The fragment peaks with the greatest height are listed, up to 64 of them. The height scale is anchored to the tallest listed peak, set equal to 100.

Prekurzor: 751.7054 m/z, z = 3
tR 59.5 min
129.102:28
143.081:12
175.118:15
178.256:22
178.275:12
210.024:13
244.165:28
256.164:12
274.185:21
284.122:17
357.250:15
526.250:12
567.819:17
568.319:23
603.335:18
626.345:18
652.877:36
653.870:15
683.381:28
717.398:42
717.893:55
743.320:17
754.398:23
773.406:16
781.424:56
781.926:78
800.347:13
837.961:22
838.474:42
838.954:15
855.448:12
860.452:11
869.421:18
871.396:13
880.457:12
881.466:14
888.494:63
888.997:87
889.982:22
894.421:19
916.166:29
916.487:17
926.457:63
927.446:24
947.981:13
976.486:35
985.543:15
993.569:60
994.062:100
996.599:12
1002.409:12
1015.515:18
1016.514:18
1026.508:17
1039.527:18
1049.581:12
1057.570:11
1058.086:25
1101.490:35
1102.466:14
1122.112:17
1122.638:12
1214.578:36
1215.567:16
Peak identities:
| m/z | ion |
|---|---|
| 129.102 | y1-H2O |
| 244.165 | y2 |
| 284.122 | b3-H2O |
| 357.250 | y3 |
| 567.819 | y12-H2O++ |
| 568.319 | y12-H2O++ isotope |
| 626.345 | y6 |
| 683.381 | y7 |
| 754.398 | y8 |
| 869.421 | y9 |
| 926.457 | y10 |
| 947.981 | y19++ |
| 976.486 | y20++ |
| 1002.409 | b10 |
| 1039.527 | y11 |
| 1101.490 | b11 |
| 1214.578 | b12 |
Proposed sequence: DSVGGEGDREVLLGDAGPGDLPK
Estimated confidence: confident, 99%
Could also be: none
Molecular formula: C94H153N27O37
Theoretical neutral mass: 2252.0921 Da
Error: +1.0 ppm
Matched intensity: 26%
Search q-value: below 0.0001
Protein match: Acetyl-coenzyme A transporter 1 (Slc33a1, Q99J27)
Species: Mus musculus
Order not shown by the fragments: D1-V3, G5-E10, P18-D20, P22-K23

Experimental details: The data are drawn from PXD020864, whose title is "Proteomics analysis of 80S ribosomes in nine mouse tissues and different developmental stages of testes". Species: Mus musculus. Sample details: material: kidney; time: adult; extract: 80S ribosome (monosome) proteins. Peptides were produced with trypsin as the protease. For these measurements the instrument was Orbitrap Fusion Lumos and fragmentation was done by HCD.